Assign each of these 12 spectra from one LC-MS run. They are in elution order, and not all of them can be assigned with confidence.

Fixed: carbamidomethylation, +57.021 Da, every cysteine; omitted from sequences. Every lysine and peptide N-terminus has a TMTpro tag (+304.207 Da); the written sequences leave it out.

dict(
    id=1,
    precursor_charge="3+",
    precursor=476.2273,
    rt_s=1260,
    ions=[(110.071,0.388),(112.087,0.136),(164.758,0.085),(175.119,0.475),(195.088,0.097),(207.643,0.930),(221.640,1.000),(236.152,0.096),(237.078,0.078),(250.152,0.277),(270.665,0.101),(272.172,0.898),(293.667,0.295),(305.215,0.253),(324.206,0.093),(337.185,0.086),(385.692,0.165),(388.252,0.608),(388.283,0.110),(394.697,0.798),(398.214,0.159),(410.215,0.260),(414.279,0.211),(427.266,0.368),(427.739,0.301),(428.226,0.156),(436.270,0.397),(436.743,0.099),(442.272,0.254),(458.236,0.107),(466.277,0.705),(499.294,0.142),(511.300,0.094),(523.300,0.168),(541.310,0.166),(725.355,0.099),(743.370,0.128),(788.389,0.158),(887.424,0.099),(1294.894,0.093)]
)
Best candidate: HGSSDISS[+79.9663]PR
Confidence: 85%
Not ruled out: HGSSDIS[+79.9663]SPR (confidence 15%)
Mods: phosphorylation on S8
Error: +1.9 ppm
Intensity explained: 55%
Bonds covered: 7 of 9
Protein match: BUD13 homolog (BUD13, Q9BRD0)
Precursor neutral mass: 1425.660 Da
Order taken from the database: I6-S8
Labelled peaks under the best match:
110.071 → imm H
112.087 → imm R-NH3
175.119 → y1
221.640 → b1++
250.152 → b2++
272.172 → y2
293.667 → b3++
305.215 → cleaved tag
337.185 → b4++
385.692 → b5-H2O++
394.697 → b5++
414.279 → a1
428.226 → y4-H3PO4
442.272 → b1
499.294 → b2
541.310 → y5-H3PO4
743.370 → y7-H3PO4
788.389 → b5
887.424 → y9-H3PO4

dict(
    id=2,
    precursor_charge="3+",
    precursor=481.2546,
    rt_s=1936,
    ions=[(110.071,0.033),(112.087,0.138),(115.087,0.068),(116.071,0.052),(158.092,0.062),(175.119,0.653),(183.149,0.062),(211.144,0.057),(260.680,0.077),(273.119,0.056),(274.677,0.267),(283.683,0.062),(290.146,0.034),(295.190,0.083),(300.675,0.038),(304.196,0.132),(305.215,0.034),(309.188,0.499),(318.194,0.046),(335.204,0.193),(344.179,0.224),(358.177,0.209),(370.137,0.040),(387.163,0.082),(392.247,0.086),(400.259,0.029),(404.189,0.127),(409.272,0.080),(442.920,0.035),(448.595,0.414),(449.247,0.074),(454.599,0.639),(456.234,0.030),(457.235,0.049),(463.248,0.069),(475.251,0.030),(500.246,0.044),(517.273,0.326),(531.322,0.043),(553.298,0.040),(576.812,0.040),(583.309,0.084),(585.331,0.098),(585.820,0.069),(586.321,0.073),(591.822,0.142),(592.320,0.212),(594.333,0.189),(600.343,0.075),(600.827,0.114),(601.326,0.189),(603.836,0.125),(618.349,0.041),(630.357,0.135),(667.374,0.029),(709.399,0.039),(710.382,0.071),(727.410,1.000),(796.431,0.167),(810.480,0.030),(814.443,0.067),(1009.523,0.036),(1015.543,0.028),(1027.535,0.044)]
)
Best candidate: SRS[+79.9663]PLLNDR
Confidence: 99%
Not ruled out: none close
Mods: phosphorylation on S3
Error: +0.6 ppm
Intensity explained: 58%
Bonds covered: 8 of 8
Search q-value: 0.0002
Protein match: Serine/threonine-protein kinase PRP4 homolog (PRP4K, Q13523)
Precursor neutral mass: 1440.742 Da
Order taken from the database: none
Labelled peaks:
112.087 → imm R-NH3
158.092 → y1-NH3
175.119 → y1
183.149 → int(PL-CO)
211.144 → int(PL)
273.119 → y2-NH3
274.677 → b2++
290.146 → y2
305.215 → cleaved tag
309.188 → b3-H3PO4++
358.177 → b3++
387.163 → y3-NH3
392.247 → b1
404.189 → y3
448.595 → parent-H3PO4+++
463.248 → b5++
475.251 → parent-H2O+++
500.246 → y4-NH3
517.273 → y4
531.322 → b2-NH3
553.298 → int(PLLND)
576.812 → b7++
585.331 → b8-H3PO4++
630.357 → y5
709.399 → y6-H2O
710.382 → y6-NH3
727.410 → y6
796.431 → y7-H3PO4

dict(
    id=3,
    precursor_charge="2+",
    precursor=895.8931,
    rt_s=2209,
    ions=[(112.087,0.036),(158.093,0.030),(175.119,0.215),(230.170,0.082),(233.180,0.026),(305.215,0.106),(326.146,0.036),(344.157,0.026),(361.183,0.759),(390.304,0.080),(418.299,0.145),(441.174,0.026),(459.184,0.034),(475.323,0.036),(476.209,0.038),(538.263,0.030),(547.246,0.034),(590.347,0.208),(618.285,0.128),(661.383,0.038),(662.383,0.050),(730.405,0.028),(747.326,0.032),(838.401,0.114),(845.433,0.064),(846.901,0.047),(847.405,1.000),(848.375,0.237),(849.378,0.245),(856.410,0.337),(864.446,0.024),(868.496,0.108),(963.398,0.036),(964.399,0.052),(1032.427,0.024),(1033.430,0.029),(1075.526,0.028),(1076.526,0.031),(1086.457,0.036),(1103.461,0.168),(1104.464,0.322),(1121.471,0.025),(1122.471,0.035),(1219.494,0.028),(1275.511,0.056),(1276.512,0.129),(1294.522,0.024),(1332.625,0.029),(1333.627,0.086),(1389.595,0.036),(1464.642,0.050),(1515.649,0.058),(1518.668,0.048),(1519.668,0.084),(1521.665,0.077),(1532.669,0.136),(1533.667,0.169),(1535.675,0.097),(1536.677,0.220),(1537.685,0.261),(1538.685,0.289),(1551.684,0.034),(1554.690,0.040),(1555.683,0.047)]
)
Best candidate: LGDAS[+79.9663]DTEAADGER
Confidence: 99%
Not ruled out: none close
Mods: phosphorylation on S5
Error: +1.4 ppm
Intensity explained: 41%
Bonds covered: 12 of 13
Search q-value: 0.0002
Protein match: Centrosomal protein of 170 kDa protein B (CEP170B, Q9Y4F5)
Precursor neutral mass: 1789.772 Da
Order taken from the database: G12-E13
Labelled peaks:
112.087 → imm R-NH3
158.093 → y1-NH3
175.119 → y1
305.215 → cleaved tag
344.157 → y3-NH3
361.183 → y3
390.304 → a1
418.299 → b1
459.184 → y4-NH3
475.323 → b2
476.209 → y4
547.246 → y5
590.347 → b3
618.285 → y6
661.383 → b4
730.405 → b5-H3PO4
747.326 → y7
845.433 → b6-H3PO4
846.901 → parent-H3PO4++
848.375 → y8
849.378 → y8 isotope
963.398 → y9
1032.427 → y10-H3PO4
1033.430 → y10-H3PO4 isotope
1075.526 → b8-H3PO4
1076.526 → b8-H3PO4 isotope
1103.461 → y11-H3PO4
1275.511 → y13-H3PO4
1332.625 → b11-H3PO4

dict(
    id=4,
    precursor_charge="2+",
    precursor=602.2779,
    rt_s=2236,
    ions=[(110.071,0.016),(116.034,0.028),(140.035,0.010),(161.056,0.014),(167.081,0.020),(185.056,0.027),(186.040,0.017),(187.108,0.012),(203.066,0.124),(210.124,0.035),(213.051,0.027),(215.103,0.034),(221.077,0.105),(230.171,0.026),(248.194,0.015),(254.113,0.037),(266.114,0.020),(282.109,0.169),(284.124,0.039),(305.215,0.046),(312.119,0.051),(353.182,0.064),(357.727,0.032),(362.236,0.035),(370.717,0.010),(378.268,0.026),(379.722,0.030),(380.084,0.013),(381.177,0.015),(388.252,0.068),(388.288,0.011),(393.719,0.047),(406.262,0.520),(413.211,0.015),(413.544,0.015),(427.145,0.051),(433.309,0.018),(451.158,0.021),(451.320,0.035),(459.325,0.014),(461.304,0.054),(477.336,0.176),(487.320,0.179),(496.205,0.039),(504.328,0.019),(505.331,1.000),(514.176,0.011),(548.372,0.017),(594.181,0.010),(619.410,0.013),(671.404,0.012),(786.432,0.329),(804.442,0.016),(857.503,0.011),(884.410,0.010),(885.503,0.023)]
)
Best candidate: TVPS[+79.9663]DVDS
Confidence: 99%
Not ruled out: none close
Mods: phosphorylation on S4
Error: +1.7 ppm
Intensity explained: 68%
Bonds covered: 4 of 7
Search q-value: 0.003
Protein match: Receptor expression-enhancing protein 4 (REEP4, Q9H6H4)
Precursor neutral mass: 1202.541 Da
Order taken from the database: P3-D5, D7-S8
Labelled peaks:
187.108 → int(DV-CO)
203.066 → y2-H2O
215.103 → int(DV)
221.077 → y2
305.215 → cleaved tag
378.268 → a1
380.084 → int(PS[+79.9663]D)
406.262 → b1
477.336 → a2
487.320 → b2-H2O
505.331 → b2
594.181 → int(PS[+79.9663]DVD)
671.404 → b4-H3PO4
786.432 → b5-H3PO4
884.410 → b5
885.503 → b6-H3PO4

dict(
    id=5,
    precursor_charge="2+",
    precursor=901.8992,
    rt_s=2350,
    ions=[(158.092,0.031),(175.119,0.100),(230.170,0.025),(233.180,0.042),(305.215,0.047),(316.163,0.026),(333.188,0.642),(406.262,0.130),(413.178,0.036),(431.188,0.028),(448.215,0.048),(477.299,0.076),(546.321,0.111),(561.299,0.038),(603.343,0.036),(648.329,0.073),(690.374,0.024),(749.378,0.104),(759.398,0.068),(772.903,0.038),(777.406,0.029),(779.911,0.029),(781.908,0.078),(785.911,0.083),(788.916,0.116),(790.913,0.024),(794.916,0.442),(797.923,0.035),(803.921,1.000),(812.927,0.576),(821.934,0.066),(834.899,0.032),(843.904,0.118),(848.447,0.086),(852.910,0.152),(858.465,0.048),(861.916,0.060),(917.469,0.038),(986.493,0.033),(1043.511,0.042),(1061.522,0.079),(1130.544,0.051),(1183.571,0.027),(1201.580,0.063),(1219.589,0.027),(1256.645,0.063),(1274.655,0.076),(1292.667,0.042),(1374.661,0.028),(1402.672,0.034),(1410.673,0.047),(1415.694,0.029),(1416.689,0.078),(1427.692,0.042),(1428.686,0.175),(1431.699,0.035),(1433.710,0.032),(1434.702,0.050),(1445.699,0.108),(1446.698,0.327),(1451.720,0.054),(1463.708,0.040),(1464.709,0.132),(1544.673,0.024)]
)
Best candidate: TAS[+79.9663]GSS[+79.9663]VTSLDGTR
Confidence: 95%
Not ruled out: none close
Mods: phosphorylation on S3 and phosphorylation on S6
Error: +1.0 ppm
Intensity explained: 29%
Bonds covered: 9 of 13
Protein match: Protein NDRG1 (NDRG1, Q92597)
Precursor neutral mass: 1801.784 Da
Order taken from the database: S3-S6, G12-T13
Labelled peaks:
158.092 → y1-NH3
175.119 → y1
305.215 → cleaved tag
316.163 → y3-NH3
333.188 → y3
406.262 → b1
431.188 → y4-NH3
448.215 → y4
477.299 → b2
546.321 → b3-H3PO4
561.299 → y5
603.343 → b4-H3PO4
648.329 → y6
690.374 → b5-H3PO4
749.378 → y7
848.447 → y8
852.910 → parent-H3PO4++
917.469 → y9-H3PO4
1061.522 → y11-H3PO4

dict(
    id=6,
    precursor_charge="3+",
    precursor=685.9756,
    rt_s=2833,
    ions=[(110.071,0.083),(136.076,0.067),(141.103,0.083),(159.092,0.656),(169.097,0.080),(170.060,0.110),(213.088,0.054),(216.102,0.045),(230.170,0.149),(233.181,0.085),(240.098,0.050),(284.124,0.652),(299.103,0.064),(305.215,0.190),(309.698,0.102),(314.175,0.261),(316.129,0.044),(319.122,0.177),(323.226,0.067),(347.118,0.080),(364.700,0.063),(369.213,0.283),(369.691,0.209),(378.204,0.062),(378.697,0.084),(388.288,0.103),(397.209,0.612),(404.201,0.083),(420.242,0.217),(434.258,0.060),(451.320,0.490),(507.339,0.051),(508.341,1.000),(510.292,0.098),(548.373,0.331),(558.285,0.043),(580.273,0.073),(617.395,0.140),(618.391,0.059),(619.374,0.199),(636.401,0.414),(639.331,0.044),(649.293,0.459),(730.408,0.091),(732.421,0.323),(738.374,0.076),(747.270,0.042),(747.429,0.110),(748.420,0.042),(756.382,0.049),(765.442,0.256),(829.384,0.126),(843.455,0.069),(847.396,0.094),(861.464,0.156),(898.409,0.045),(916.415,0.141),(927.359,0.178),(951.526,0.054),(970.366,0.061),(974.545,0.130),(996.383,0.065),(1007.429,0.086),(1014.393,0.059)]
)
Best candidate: DCS[+79.9663]PTCWEQGK
Confidence: 99%
Not ruled out: none close
Mods: phosphorylation on S3
Error: -1.9 ppm
Intensity explained: 47%
Bonds covered: 8 of 10
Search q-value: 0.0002
Protein match: Inactive tyrosine-protein kinase PRAG1 (PRAG1, Q86YV5)
Precursor neutral mass: 2054.905 Da
Order taken from the database: P4-C6
Labelled peaks:
159.092 → imm W
305.215 → cleaved tag
316.129 → int(WE)
319.122 → int(CW-CO)
347.118 → int(CW)
420.242 → b1
451.320 → y1
508.341 → y2
580.273 → b2
618.391 → y3-H2O
619.374 → y3-NH3
636.401 → y3
649.293 → b3-H3PO4
747.270 → b3
747.429 → y4-H2O
748.420 → y4-NH3
765.442 → y4
847.396 → b5-H3PO4
927.359 → b5-H2O
951.526 → y5
1007.429 → b6-H3PO4

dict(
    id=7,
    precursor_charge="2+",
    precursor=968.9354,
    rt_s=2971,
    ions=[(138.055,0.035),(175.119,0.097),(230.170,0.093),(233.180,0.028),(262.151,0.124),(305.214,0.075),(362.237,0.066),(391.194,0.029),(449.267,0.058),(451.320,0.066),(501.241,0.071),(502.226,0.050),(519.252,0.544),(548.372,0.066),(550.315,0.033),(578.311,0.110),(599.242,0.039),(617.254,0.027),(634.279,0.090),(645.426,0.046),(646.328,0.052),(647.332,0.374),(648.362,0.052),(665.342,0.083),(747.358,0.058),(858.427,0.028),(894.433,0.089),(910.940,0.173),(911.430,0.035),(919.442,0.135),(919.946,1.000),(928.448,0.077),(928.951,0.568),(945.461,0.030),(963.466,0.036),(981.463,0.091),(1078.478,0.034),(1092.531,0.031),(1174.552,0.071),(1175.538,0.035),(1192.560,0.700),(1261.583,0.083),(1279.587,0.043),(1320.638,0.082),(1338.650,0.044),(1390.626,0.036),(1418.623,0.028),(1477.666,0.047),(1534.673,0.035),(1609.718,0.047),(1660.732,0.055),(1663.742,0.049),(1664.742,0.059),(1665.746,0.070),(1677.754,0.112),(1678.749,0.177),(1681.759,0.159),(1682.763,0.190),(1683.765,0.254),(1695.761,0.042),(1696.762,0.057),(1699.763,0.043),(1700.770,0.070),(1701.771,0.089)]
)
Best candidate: GSES[+79.9663]PNSFLDQESR
Confidence: 99%
Not ruled out: none close
Mods: phosphorylation on S4
Error: +1.4 ppm
Intensity explained: 57%
Bonds covered: 12 of 13
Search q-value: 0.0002
Precursor neutral mass: 1935.856 Da
Order taken from the database: P5-N6
Labelled peaks:
175.119 → y1
262.151 → y2
305.214 → cleaved tag
362.237 → b1
391.194 → y3
449.267 → b2
501.241 → y4-H2O
502.226 → y4-NH3
519.252 → y4
550.315 → a3
578.311 → b3
617.254 → y5-NH3
634.279 → y5
647.332 → b4-H3PO4
747.358 → y6
858.427 → b6-H3PO4
894.433 → y7
919.946 → parent-H3PO4++
945.461 → b7-H3PO4
981.463 → y8
1078.478 → y9-NH3
1092.531 → b8-H3PO4
1174.552 → y10-H2O
1175.538 → y10-NH3
1192.560 → y10
1261.583 → y11-H3PO4
1320.638 → b10-H3PO4
1390.626 → y12-H3PO4
1418.623 → b10
1477.666 → y13-H3PO4

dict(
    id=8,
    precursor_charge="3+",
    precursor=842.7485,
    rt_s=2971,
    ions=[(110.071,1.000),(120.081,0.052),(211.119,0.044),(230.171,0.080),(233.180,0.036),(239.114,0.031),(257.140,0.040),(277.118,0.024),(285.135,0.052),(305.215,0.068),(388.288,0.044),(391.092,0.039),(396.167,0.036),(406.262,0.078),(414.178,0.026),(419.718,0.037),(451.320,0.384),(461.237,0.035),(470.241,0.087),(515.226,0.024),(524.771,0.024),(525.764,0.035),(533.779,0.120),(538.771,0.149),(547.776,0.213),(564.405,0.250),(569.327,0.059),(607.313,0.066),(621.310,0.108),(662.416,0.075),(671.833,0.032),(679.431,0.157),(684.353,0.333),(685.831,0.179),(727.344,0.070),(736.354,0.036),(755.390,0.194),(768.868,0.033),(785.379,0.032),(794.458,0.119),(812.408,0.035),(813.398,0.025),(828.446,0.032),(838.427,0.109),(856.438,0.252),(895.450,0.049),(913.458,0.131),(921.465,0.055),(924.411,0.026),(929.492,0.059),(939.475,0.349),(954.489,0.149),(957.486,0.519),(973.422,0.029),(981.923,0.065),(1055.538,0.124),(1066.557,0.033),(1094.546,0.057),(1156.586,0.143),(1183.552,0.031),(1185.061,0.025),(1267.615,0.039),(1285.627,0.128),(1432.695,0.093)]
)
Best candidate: TYDATTHFETTCDDIK
Confidence: 99%
Not ruled out: none close
Mods: only the fixed ones
Error: -0.2 ppm
Intensity explained: 85%
Bonds covered: 15 of 15
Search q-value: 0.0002
Protein match: Rab GDP dissociation inhibitor beta (GDI2, P50395)
Precursor neutral mass: 2525.224 Da
Order taken from the database: none
Labelled peaks:
110.071 → imm H
120.081 → imm F
211.119 → int(TH-CO)
239.114 → int(TH)
257.140 → int(HF-CO)
277.118 → int(FE)
285.135 → int(HF)
305.215 → cleaved tag
391.092 → int(CDD)
396.167 → int(HFE-H2O)
406.262 → b1
414.178 → int(HFE)
451.320 → y1
515.226 → int(THFE)
538.771 → b7-H2O++
547.776 → b7++
564.405 → y2
569.327 → b2
621.310 → b8++
679.431 → y3
684.353 → b3
685.831 → b9++
727.344 → b10-H2O++
736.354 → b10++
755.390 → b4
785.379 → y10++
794.458 → y4
828.446 → a5
838.427 → b5-H2O
856.438 → b5
924.411 → b13++
929.492 → a6
939.475 → b6-H2O
954.489 → y5
957.486 → b6
981.923 → b14++
1055.538 → y6
1066.557 → a7
1094.546 → b7
1156.586 → y7
1267.615 → y8-H2O
1285.627 → y8
1432.695 → y9

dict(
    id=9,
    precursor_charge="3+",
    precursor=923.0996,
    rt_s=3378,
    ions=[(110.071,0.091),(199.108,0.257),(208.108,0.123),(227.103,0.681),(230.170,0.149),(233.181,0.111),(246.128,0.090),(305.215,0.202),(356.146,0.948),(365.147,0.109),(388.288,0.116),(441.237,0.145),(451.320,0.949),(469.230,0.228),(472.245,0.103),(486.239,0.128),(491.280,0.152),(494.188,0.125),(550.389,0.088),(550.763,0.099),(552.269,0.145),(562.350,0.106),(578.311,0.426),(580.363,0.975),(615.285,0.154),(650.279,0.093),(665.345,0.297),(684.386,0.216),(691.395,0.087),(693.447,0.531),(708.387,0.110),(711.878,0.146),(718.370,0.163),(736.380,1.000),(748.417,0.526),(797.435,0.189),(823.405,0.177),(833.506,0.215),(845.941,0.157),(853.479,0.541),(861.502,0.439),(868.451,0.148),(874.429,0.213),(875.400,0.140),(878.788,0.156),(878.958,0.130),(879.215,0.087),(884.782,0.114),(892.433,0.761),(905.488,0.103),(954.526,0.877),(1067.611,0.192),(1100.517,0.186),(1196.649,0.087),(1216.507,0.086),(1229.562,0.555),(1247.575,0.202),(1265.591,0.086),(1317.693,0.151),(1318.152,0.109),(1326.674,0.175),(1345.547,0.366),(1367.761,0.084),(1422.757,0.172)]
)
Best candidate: GESSASS[+79.9663]PEEPEEITCLEK
Confidence: 98%
Not ruled out: none close
Mods: phosphorylation on S7
Error: -1.2 ppm
Intensity explained: 63%
Bonds covered: 14 of 18
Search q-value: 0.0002
Protein match: A-kinase anchor protein 12 (AKAP12, Q02952)
Precursor neutral mass: 2766.277 Da
Order taken from the database: G1-E2, S7-E9, P11-E12
Labelled peaks:
199.108 → int(PE-CO)
227.103 → int(PE)
305.215 → cleaved tag
356.146 → int(PEE)
451.320 → y1
469.230 → int(PEEI)
491.280 → b2
562.350 → y2-H2O
578.311 → b3
580.363 → y2
665.345 → b4
693.447 → y3
708.387 → a5
711.878 → y9++
718.370 → b5-H2O
736.380 → b5
823.405 → b6
853.479 → y4
892.433 → b7-H3PO4
954.526 → y5
1067.611 → y6
1196.649 → y7
1216.507 → b9
1247.575 → b10-H3PO4
1345.547 → b10
1422.757 → y9

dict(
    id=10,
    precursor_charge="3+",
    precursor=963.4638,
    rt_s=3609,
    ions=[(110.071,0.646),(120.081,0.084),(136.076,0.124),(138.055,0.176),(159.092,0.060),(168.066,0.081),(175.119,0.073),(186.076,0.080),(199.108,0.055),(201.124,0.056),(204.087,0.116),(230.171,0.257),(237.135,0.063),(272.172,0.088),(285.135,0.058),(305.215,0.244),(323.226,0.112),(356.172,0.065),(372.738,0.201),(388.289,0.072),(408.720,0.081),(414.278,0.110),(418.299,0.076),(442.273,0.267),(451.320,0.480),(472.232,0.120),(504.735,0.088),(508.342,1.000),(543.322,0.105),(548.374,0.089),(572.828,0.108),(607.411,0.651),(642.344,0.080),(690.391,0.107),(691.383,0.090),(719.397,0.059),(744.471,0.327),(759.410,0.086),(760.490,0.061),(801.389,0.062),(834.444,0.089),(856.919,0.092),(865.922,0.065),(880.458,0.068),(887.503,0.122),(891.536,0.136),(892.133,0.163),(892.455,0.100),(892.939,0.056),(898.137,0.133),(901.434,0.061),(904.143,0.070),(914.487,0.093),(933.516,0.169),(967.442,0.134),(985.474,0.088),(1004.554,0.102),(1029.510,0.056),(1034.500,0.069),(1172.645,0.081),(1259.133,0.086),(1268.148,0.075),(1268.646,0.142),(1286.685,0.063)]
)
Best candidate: HTFSGVAS[+79.9663]VES[+79.9663]SSGEAFHVGK
Confidence: 20%
Not ruled out: HTFSGVASVES[+79.9663]S[+79.9663]SGEAFHVGK (confidence 15%); HTFSGVAS[+79.9663]VESS[+79.9663]SGEAFHVGK (confidence 15%); HTFSGVASVESS[+79.9663]S[+79.9663]GEAFHVGK (confidence 15%); another sequence or form (confidence 35%)
Precursor neutral mass: 2887.370 Da
Labelled peaks under the best match:
110.071 → imm H
120.081 → imm F
237.135 → int(HV)
285.135 → int(FH)
305.215 → cleaved tag
356.172 → int(AFH)
372.738 → y4++
408.720 → b5-H2O++
414.278 → a1
442.273 → b1
451.320 → y1
508.342 → y2
543.322 → b2
607.411 → y3
690.391 → b3
744.471 → y4
759.410 → b4-H2O
834.444 → b5
891.536 → y5
933.516 → b6
1004.554 → b7
1172.645 → b9-H3PO4

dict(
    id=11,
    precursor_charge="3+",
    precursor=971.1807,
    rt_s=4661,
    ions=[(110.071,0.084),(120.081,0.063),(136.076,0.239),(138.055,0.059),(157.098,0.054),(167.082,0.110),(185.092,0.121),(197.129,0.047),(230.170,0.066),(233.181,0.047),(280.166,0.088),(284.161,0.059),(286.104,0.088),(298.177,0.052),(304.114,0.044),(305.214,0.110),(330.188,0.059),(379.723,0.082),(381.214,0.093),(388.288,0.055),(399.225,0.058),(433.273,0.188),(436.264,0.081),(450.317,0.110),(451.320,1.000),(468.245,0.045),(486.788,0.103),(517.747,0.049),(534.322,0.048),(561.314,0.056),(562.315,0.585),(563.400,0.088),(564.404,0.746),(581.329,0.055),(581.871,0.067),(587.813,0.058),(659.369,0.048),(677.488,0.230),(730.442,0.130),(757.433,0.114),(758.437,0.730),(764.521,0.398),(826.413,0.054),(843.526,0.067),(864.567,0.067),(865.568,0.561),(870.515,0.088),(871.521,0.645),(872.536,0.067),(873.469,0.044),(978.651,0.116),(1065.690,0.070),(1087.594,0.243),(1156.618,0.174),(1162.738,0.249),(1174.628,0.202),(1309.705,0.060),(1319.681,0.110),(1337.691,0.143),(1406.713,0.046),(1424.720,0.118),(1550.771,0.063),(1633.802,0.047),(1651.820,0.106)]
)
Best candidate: QEPVITDSYSGS[+79.9663]TPSITSLIK
Confidence: 65%
Not ruled out: QEPVITDSYSGST[+79.9663]PSITSLIK (confidence 30%); QEPVITDSYS[+79.9663]GSTPSITSLIK (confidence 5%)
Protein match: DmX-like protein 1 (DMXL1, Q9Y485)
Precursor neutral mass: 2910.520 Da
Labelled peaks under the best match:
136.076 → imm Y
157.098 → int(PS-CO)
167.082 → int(PS-H2O)
185.092 → int(PS)
197.129 → int(PV)
280.166 → int(PSI-H2O)
286.104 → int(TDS-H2O)
298.177 → int(PSI)
304.114 → int(TDS)
305.214 → cleaved tag
399.225 → int(TPSI)
433.273 → b1
451.320 → y1
534.322 → a2
562.315 → b2
564.404 → y2
581.871 → y8++
659.369 → b3
677.488 → y3
730.442 → a4
758.437 → b4
764.521 → y4
843.526 → a5
865.568 → y5
871.521 → b5
978.651 → y6
1065.690 → y7
1087.594 → b7
1156.618 → b8-H2O
1162.738 → y8
1174.628 → b8
1309.705 → a9
1319.681 → b9-H2O
1337.691 → b9
1406.713 → b10-H2O
1424.720 → b10
1550.771 → b12-H3PO4
1651.820 → b13-H3PO4

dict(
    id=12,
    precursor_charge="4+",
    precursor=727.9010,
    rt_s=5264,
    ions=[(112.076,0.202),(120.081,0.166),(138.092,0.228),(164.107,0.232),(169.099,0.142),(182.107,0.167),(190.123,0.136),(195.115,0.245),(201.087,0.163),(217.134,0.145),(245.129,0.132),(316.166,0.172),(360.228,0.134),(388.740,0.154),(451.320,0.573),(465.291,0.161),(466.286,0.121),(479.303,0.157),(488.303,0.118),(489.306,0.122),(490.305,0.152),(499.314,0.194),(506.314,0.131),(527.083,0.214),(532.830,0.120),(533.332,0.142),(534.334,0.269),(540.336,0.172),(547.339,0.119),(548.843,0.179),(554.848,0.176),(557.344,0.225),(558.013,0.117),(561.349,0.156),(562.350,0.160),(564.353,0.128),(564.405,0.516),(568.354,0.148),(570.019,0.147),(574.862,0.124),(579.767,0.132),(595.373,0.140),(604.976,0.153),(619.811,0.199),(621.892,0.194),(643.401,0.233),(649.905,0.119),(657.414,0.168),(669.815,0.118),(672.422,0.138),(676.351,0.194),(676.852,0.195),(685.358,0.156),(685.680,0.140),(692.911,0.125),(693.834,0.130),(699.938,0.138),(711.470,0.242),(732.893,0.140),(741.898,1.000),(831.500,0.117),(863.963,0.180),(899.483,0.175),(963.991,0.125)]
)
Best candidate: SLSRT[+79.9663]PETLLPFAEAEAFLK
Confidence: 40%
Not ruled out: SLS[+79.9663]RTPETLLPFAEAEAFLK (confidence 20%); S[+79.9663]LSRTPETLLPFAEAEAFLK (confidence 15%); SLSRTPET[+79.9663]LLPFAEAEAFLK (confidence 10%)
Protein match: MAP7 domain-containing protein 1 (MAP7D1, Q3KQU3)
Precursor neutral mass: 2907.575 Da
Labelled peaks under the best match:
120.081 → imm F
316.166 → int(PFA)
451.320 → y1
564.405 → y2
619.811 → b8-H2O++
676.351 → b9-H2O++
676.852 → b9-NH3++
685.358 → b9++
692.911 → b10-H3PO4++
711.470 → y3
732.893 → b10-H2O++
741.898 → b10++
831.500 → b5-H3PO4
863.963 → b12++
899.483 → b13++
963.991 → b14++

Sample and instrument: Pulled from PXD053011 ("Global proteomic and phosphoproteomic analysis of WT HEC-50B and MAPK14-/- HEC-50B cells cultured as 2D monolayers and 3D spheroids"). The sample was taken from Homo sapiens. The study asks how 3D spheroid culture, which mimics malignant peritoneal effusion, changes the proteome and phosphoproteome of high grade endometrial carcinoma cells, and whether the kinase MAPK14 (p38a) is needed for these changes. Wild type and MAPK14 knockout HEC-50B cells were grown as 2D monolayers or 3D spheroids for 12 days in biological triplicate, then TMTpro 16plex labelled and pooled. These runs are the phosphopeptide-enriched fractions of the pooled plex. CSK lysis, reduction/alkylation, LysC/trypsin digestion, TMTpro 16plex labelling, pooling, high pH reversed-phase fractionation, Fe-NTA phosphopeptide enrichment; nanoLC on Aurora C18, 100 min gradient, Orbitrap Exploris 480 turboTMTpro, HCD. Recorded for this sample: strain: HEC-50B; material: cells; time: 12 days culture; extract: phosphopeptides (Fe-NTA enrichment); mixed conditions: wild type and MAPK14 knockout, 2D monolayer and 3D spheroid; fraction: 3. Digestion of the proteins employed trypsin. Acquired on Orbitrap Exploris 480 with HCD.